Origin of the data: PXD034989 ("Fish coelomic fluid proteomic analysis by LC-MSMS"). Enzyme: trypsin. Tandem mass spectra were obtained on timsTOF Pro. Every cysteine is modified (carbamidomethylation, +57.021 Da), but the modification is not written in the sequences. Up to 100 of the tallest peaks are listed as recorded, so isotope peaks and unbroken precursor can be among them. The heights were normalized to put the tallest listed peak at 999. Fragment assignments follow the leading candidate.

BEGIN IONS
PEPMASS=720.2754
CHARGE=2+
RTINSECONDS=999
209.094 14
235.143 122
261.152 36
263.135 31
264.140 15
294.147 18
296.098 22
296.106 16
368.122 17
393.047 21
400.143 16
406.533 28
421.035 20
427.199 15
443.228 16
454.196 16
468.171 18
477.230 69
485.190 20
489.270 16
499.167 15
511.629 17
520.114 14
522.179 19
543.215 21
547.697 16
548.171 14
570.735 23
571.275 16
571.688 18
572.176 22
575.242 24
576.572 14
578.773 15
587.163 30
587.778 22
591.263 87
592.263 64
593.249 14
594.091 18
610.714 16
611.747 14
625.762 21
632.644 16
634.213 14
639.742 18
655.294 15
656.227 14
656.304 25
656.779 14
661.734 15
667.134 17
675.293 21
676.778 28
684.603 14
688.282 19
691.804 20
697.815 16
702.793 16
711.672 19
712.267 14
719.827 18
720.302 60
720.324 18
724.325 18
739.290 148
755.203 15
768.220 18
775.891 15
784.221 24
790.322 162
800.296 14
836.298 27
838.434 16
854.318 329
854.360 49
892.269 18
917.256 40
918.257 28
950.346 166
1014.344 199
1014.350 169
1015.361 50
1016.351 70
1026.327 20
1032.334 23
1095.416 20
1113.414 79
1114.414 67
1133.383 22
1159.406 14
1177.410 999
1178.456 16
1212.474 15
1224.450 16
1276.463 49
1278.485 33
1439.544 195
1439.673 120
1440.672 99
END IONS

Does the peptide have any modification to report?
Yes, the peptide carries oxidation on M6.

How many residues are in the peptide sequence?
The peptide has 12 residues.

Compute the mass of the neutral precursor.
1438.536 Da, from (m/z − 1.00728) × 2.

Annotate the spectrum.
261.152 → y3
477.230 → y5
739.290 → y7
854.318 → y8
1014.350 → y9
1177.410 → y10
1276.463 → y11
263.135 → b2
675.293 → y7-CH4SO
790.322 → y8-CH4SO
836.298 → y8-H2O
950.346 → y9-CH4SO
499.167 → y9-NH3++
1113.414 → y10-CH4SO
1159.406 → y10-H2O
1212.474 → y11-CH4SO
235.143 → a2
1439.544 → parent
1015.361 → y9 isotope
1114.414 → y10-CH4SO isotope

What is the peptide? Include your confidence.
YVYCDM[Oxidation]DTDGGK (confidence 99%)

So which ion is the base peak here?
m/z 1177.410 is identified as y10, representing the last 10 residues (YCDMDTDGGK), charge 1+.

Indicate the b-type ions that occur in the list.
b2.

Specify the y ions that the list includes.
y3, y5, y7, y8, y9, y10 and y11.

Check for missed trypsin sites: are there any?
No missed sites.